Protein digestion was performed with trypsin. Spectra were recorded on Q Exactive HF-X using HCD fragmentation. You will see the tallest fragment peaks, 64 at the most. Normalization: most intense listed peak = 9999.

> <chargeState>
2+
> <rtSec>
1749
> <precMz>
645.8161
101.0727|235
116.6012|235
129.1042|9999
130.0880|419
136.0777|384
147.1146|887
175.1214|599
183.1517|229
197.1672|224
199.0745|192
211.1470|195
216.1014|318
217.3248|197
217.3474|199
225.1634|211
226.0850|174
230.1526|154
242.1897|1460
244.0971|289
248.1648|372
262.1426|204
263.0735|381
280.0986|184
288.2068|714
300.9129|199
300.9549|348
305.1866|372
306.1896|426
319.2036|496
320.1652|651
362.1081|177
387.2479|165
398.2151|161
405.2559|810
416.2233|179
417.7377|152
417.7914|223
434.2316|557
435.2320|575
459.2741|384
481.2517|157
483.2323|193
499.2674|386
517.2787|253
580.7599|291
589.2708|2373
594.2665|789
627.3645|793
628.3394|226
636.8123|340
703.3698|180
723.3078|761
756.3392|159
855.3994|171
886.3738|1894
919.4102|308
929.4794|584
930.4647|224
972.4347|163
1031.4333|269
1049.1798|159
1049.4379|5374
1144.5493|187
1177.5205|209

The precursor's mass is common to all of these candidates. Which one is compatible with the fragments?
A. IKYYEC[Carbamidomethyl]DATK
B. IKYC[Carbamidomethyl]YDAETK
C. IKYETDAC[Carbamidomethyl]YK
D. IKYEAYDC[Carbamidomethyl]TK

A. Series b and y, matched ions: 11 for A, 8 for B, 7 for C and 8 for D.

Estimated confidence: very strong
Peaks accounted for: 129.1042 y1-H2O, 1049.4379 y8, 589.2708 y9^2, 886.3738 y7, 242.1897 b2, 147.1146 y1, 405.2559 b3, 594.2665 y5, 723.3078 y6, 434.2316 y4, 319.2036 y3, 130.0880 y1-NH3, 136.0777 Y immonium, 248.1648 y2, 636.8123 precursor-H2O^2, 580.7599 y9-NH3^2, 1031.4333 y8-H2O, 225.1634 b2-NH3, 416.2233 y4-H2O, 387.2479 b3-H2O, 972.4347 b7, 230.1526 y2-H2O